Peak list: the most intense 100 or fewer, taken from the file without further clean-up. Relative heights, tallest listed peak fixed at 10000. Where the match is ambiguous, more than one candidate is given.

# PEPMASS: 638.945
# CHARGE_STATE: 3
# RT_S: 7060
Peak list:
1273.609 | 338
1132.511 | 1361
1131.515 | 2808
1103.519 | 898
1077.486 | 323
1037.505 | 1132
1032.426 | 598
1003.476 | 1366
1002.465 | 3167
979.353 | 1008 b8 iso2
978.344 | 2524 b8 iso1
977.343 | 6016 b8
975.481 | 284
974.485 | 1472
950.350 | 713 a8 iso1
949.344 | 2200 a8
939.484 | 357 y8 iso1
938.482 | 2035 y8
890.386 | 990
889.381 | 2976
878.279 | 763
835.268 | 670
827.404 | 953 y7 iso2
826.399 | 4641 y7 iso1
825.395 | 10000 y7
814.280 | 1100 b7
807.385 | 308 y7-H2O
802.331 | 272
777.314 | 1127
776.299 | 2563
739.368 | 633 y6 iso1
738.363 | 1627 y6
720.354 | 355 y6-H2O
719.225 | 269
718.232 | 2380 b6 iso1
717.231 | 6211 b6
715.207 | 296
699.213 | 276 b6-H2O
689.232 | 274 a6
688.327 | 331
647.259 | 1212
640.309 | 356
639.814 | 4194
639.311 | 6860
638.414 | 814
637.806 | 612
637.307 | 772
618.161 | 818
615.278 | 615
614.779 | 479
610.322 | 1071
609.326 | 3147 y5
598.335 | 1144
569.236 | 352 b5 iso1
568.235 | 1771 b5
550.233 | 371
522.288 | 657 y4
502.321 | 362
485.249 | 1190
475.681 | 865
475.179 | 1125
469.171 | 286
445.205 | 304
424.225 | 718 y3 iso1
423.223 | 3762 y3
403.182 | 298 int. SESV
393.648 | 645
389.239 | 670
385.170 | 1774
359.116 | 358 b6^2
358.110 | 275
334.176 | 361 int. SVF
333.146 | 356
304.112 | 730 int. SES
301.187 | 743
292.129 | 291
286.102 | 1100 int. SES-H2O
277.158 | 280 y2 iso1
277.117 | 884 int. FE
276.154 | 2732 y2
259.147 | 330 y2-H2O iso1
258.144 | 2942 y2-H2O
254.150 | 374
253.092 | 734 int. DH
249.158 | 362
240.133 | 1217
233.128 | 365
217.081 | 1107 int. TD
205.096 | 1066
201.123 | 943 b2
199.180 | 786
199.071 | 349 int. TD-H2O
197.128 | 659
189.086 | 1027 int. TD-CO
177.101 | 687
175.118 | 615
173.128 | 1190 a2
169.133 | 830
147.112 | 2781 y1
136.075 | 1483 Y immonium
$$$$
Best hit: VTDHDC[+45.9877]PYISESVFEK
Conf.: 99%
Alternatives: none found
Modifications: methylthio (MMTS) blocking on C6
Formula: C83H123N19O29S2
Explained intensity: 55%
Cleavages seen: 12 of 15
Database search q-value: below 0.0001
Protein match: tRNA (guanosine(18)-2'-O)-methyltransferase (TRM3, Q07527)
Residues: 1203-1218
Organism: Saccharomyces cerevisiae
Observed mass: 1913.813 Da

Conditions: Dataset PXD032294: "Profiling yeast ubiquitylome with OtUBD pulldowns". The specimen is from Saccharomyces cerevisiae. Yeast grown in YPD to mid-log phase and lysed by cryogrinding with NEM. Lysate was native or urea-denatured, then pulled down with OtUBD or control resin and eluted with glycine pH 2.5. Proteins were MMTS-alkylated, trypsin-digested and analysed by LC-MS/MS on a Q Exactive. Conditions of this sample: material: whole cell lysate, affinity pulldown eluate; medium: YPD; time: mid-exponential phase. The protein sample was treated with trypsin for digestion. Spectrometer: Q Exactive.